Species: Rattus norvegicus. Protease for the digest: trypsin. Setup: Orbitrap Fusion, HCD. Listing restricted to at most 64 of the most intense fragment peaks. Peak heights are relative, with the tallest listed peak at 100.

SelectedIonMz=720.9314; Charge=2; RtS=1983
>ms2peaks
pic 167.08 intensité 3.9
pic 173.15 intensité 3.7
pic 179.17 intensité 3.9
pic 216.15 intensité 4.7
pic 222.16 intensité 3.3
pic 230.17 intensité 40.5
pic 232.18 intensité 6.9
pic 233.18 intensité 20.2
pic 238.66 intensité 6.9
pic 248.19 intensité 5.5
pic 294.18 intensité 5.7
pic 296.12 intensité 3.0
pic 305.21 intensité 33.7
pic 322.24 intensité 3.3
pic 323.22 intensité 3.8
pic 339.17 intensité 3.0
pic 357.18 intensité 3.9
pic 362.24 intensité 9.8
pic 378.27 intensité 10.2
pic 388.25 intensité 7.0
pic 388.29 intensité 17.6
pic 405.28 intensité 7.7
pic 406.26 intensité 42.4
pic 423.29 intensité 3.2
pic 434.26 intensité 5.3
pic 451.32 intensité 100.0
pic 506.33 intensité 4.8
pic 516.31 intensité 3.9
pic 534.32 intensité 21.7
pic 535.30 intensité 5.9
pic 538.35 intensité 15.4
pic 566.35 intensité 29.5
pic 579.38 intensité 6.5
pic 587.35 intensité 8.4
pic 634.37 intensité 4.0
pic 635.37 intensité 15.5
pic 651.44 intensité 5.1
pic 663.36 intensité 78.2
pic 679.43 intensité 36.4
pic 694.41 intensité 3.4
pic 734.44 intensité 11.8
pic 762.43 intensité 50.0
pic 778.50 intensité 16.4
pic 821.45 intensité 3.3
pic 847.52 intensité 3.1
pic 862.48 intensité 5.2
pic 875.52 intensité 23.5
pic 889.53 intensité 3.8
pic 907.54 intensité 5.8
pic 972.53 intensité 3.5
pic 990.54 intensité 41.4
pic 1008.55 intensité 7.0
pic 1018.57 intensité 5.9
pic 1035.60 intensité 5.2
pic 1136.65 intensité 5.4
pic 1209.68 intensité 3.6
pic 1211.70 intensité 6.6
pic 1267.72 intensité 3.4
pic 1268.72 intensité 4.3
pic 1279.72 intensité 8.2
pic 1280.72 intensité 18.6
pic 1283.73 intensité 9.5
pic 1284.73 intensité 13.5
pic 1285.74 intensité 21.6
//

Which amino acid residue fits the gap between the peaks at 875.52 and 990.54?
That is a gap of 115.02, so it matches aspartate (D) (residue mass 115.03).

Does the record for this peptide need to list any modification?
Yes - a TMTpro tag on the N-terminus and a TMTpro tag on K7.

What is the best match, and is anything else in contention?
[+304.2071]-TQEVLDK[+304.2071]
Estimated confidence: 99%

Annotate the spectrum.
305.21 cleaved tag, 339.17 QEV-H2O internal, 357.18 QEV internal, 378.27 a1, 406.26 b1, 451.32 y1, 506.33 a2, 516.31 b2-H2O, 534.32 b2, 566.35 y2, 635.37 a3, 663.36 b3, 679.43 y3, 734.44 a4, 762.43 b4, 778.50 y4, 847.52 a5, 875.52 b5, 889.53 y5-H2O, 907.54 y5, 972.53 b6-H2O, 990.54 b6, 1018.57 y6-NH3, 1035.60 y6

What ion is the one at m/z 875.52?
What appears at m/z 875.52 is b5, namely the first 5 residues (TQEVL), charge 1+.

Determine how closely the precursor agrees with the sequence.
The computed m/z is 720.9313; the error is therefore +0.1 ppm.

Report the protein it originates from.
Long-chain-fatty-acid--CoA ligase 5 (Acsl5, O88813), residues 511 to 517.

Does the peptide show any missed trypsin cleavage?
Missed sites: 0.